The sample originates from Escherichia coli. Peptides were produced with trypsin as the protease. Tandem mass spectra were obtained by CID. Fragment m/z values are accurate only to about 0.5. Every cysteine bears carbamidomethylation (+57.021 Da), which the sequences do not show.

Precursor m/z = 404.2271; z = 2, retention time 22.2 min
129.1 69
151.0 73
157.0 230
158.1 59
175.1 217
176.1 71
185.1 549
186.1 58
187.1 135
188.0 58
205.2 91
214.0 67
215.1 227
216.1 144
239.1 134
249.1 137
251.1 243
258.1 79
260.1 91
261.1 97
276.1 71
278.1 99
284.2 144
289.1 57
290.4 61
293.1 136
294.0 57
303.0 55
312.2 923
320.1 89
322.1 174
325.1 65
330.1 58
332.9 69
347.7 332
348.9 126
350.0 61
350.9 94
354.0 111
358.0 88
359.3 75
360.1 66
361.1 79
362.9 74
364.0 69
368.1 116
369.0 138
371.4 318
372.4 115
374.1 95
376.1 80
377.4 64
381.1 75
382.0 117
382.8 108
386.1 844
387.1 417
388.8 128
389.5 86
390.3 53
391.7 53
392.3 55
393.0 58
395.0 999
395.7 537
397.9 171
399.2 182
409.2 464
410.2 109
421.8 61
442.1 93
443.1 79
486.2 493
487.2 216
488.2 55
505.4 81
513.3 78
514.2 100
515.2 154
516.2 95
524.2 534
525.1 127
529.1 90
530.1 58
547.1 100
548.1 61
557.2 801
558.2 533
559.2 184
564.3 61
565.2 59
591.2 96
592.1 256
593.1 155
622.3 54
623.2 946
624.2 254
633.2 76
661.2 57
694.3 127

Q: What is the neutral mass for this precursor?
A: 806.440 Da. Working: subtract the proton mass 1.00728 from the m/z, then multiply by 2.

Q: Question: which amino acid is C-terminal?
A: Arginine, i.e. R.

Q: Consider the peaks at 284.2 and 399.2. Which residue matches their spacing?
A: The gap is 115.0, which matches aspartate (D), residue mass 115.0.

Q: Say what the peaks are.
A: 175.1 -> y1+ +R; 312.2 -> y2+ +H; 409.2 -> y3+ +P; 524.2 -> y4+ +D; 623.2 -> y5+ +V; 694.3 -> y6+ +A; 347.7 -> y6++; 185.1 -> b2+ +LA; 284.2 -> b3+ +V; 399.2 -> b4+ +D; 633.2 -> b6+ +PH; 157.0 -> y1-H2O+ or a2+; 395.0 -> precursor-H2O++; 410.2 -> y3+ isotope; 525.1 -> y4+ isotope; 624.2 -> y5+ isotope

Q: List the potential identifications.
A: LAVDPHR
Confidence: confident, 99%

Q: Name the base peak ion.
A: The ion observed at m/z 395.0 is precursor-H2O++. It represents the whole peptide after loss of water.

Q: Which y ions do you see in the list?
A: y1, y2, y3, y4, y5 and y6.